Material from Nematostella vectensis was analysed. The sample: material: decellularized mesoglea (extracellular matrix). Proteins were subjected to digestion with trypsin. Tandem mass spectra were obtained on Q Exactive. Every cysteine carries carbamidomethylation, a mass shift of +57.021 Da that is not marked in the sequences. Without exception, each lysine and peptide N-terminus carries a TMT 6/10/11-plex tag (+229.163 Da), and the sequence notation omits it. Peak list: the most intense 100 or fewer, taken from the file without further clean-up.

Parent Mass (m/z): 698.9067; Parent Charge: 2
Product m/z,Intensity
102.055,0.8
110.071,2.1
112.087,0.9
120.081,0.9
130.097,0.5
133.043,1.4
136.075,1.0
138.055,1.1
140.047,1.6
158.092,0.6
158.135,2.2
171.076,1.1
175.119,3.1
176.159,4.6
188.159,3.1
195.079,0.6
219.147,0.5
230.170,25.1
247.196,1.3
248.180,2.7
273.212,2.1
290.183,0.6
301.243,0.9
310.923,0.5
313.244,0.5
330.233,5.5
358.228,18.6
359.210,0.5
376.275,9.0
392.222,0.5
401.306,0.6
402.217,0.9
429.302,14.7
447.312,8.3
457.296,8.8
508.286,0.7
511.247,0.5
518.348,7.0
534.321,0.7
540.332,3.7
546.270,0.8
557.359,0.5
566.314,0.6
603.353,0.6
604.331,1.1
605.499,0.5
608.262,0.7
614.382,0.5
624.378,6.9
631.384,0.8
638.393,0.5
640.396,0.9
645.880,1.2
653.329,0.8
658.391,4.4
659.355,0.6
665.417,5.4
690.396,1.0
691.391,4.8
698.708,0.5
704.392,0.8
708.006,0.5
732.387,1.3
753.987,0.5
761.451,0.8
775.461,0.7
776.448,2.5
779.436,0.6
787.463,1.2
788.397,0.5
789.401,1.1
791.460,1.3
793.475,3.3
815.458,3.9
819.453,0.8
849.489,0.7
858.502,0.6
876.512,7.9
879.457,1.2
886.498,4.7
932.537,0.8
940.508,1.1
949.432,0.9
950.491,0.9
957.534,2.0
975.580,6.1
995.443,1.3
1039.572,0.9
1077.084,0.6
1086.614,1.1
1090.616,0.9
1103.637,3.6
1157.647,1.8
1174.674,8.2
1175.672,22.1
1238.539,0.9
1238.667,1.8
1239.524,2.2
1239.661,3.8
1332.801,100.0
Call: QVM(ox)QFAAK
Assignment confidence: secure
Mods: oxidation on M3; Molecular formula: C57[13C]8H107N13[15N]2O16S; Monoisotopic mass: 1395.7950 Da; Error: +2.8 ppm; Explained intensity: 40%; Backbone bonds with an ion: 7 of 7; Species: Nematostella vectensis
Peak labels: y1 = 376.275, y2 = 447.312, y3 = 518.348, y4 = 665.417, y5 = 793.475, y6 = 940.508, y7 = 1039.572, b1 = 358.228, b2 = 457.296, b3 = 604.331, b4 = 732.387, b5 = 879.457, b6 = 950.491, y5-NH3 = 776.448, y6-CH4SO = 876.512, y7-CH4SO = 975.580, b3-CH4SO = 540.332, b5-CH4SO = 815.458, b6-CH4SO = 886.498, b7-CH4SO = 957.534, a1 = 330.233, a2 = 429.302, a4 = 704.392, precursor-NH3++ = 690.396, immonium F = 120.081, whole tag = 230.170